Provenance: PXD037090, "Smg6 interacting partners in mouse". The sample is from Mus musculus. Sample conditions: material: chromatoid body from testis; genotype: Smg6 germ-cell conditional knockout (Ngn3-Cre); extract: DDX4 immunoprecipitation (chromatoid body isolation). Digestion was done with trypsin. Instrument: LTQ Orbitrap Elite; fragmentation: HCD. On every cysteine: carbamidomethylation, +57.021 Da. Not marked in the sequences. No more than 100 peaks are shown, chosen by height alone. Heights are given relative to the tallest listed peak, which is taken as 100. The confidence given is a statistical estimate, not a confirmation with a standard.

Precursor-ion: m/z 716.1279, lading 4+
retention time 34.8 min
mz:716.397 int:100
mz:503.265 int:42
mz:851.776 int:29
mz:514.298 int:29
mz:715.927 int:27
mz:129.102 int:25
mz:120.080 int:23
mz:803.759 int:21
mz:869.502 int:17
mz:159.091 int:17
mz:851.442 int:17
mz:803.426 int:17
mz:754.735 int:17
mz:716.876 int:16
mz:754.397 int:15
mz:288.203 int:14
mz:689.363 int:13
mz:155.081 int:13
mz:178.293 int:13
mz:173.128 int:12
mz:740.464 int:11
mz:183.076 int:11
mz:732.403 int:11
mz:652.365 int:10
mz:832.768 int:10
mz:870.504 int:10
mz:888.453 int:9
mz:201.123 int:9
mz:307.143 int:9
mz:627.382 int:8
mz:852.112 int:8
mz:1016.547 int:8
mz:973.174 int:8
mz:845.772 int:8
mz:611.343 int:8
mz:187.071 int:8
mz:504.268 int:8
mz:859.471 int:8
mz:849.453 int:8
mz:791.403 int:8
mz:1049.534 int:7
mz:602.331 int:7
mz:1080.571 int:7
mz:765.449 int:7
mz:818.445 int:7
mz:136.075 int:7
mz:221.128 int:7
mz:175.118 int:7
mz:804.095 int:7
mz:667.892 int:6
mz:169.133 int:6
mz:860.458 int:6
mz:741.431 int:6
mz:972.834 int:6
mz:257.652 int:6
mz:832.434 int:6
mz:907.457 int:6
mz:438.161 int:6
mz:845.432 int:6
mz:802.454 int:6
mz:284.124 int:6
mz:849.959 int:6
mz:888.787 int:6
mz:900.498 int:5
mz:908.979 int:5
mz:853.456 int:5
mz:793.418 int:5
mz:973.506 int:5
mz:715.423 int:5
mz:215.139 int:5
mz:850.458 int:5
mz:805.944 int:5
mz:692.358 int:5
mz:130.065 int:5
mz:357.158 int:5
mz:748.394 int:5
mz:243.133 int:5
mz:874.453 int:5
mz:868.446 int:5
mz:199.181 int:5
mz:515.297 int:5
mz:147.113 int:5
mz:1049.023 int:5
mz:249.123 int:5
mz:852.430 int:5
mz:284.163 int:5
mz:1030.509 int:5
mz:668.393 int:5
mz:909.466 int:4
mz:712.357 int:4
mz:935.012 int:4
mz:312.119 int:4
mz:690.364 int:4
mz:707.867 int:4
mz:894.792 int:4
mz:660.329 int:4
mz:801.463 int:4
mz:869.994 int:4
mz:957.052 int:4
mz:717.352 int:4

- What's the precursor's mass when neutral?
  Using (m/z − 1.00728) × 4, the mass is 2860.482 Da.

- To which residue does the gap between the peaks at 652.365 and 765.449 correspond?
  For a gap of 113.084, the match is leucine or isoleucine (L/I), with residue mass 113.084.

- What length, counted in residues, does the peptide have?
  Number of residues: 26.

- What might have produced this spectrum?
  1. LGPVDAVLPALCLHCSLWGLSVPVCK (confident, 99%)

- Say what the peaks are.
  y1-H2O at 129.102, y1 at 147.113, imm W at 159.091, y2 at 307.143, PVC internal at 357.158, y4 at 503.265, y4 13C at 504.268, y5 at 602.331, b7 at 652.365, y6 at 689.363, y6 13C at 690.364, PALCLH internal at 692.358, b8 at 765.449, y7 at 802.454, b16++ at 852.430, y8 at 859.471, b17++ at 908.979, y18++ at 1049.023, y18++ 13C at 1049.534

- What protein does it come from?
  Tudor domain-containing protein 6 (Tdrd6, P61407), residues 1410 to 1435.

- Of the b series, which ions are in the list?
  b7, b8, b16 and b17.

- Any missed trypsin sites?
  Missed sites: 0.